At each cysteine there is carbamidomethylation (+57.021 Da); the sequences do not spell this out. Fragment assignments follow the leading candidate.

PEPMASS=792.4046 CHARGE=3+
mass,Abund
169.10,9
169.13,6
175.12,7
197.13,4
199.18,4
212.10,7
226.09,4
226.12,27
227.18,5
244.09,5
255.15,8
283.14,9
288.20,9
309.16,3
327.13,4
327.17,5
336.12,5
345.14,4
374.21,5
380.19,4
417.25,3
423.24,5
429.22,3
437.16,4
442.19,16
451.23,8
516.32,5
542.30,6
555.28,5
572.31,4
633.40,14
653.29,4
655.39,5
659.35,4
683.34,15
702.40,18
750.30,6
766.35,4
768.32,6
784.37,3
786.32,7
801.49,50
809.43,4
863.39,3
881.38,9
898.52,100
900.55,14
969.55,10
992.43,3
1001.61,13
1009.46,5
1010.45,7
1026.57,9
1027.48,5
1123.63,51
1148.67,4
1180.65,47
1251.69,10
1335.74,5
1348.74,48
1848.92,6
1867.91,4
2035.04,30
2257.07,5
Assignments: 175.12 = y1 +R | 288.20 = y2 +L | 417.25 = y3 +E | 516.32 = y4 +V | 702.40 = y5 +W | 898.52 = y7 +PV | 969.55 = y8 +A | 1026.57 = y9 +G | 1123.63 = y10 +P | 1180.65 = y11 +G | 1251.69 = y12 +A | 1348.74 = y13 +P | 244.09 = b2 +EN | 345.14 = b3 +T | 442.19 = b4 +P | 786.32 = b7 +QTD | 226.09 = b2-H2O | 327.13 = b3-H2O | 653.29 = b6-H2O | 768.32 = b7-H2O | 1009.46 = b9-H2O | 1010.45 = b9-NH3 | 169.10 = internal PA | 169.13 = internal PV-CO | 197.13 = internal PV | 212.10 = internal GPG | 226.12 = internal PQ | 283.14 = internal AGPG | 309.16 = internal TPQ-H2O | 327.17 = internal TPQ | 380.19 = internal PAGPG | 451.23 = internal PAGPGA | 555.28 = internal PQTDL | 683.34 = internal PQTDLQ
Possible identities:
1. ENTPQTDLQPAGPGAPVWVELR (99%)
Mods: none | Share of listed intensity explained: 66% | Backbone bonds with an ion: 16 of 21 | Protein: 27 kDa antigen Cfp30B (SRIMR7_36310, A0ABY3ZE21) | Protein positions: 127-148 | Residues whose order the peaks leave open: E1-N2, Q5-D7, L8-Q9, P16-V17

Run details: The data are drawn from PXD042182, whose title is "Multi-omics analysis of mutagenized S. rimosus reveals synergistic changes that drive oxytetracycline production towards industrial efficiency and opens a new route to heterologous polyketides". The sample material stems from Streptomyces rimosus subsp. rimosus. Sample conditions: material: cells. Proteins were cut into peptides with trypsin. Source instrument: Q Exactive HF. Where isotope peaks gave a fragment's charge, it was converted to its singly charged m/z.